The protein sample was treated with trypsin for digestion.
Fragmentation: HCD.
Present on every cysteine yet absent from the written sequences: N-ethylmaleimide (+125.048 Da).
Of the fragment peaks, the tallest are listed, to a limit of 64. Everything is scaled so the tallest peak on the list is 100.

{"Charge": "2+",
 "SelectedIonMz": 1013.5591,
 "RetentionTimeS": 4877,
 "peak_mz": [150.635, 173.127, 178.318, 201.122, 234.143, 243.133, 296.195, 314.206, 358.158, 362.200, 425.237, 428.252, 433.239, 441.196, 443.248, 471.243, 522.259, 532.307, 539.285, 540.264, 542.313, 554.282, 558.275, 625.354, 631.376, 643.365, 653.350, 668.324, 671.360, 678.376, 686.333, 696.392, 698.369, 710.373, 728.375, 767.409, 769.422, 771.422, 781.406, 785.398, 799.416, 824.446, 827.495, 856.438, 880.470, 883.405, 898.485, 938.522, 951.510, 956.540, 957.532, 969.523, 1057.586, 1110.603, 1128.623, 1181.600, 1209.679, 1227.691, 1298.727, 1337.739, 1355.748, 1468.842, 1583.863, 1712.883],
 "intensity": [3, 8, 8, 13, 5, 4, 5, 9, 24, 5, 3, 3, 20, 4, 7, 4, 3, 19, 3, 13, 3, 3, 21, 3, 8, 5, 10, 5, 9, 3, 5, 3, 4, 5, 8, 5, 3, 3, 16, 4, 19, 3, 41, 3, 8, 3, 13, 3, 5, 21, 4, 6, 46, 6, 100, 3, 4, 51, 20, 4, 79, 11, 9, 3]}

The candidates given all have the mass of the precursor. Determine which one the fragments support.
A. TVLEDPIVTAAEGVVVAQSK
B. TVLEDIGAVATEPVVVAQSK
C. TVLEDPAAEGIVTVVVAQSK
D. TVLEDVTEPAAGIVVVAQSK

Choice B, TVLEDIGAVATEPVVVAQSK. Number of matched b and y ions: 13 for A, 24 for B, 12 for C and 12 for D.

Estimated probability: 0.99
Interpreted peaks: [(173.127, "a2"), (201.122, "b2"), (234.143, "y2"), (243.133, "int LE"), (296.195, "b3-H2O"), (314.206, "b3"), (358.158, "int LED"), (362.200, "y3"), (425.237, "b4-H2O"), (433.239, "y4"), (443.248, "b4"), (471.243, "int LEDI"), (532.307, "y5"), (540.264, "b5-H2O"), (558.275, "b5"), (631.376, "y6"), (643.365, "a6"), (653.350, "b6-H2O"), (671.360, "b6"), (678.376, "y14(2+)"), (710.373, "b7-H2O"), (728.375, "b7"), (771.422, "a8"), (781.406, "b8-H2O"), (799.416, "b8"), (827.495, "y8"), (880.470, "b9-H2O"), (898.485, "b9"), (938.522, "y9-H2O"), (951.510, "b10-H2O"), (956.540, "y9"), (969.523, "b10"), (1057.586, "y10"), (1110.603, "y11-H2O"), (1128.623, "y11"), (1181.600, "b12-H2O"), (1209.679, "y12-H2O"), (1227.691, "y12"), (1298.727, "y13"), (1337.739, "y14-H2O"), (1355.748, "y14"), (1468.842, "y15"), (1583.863, "y16")]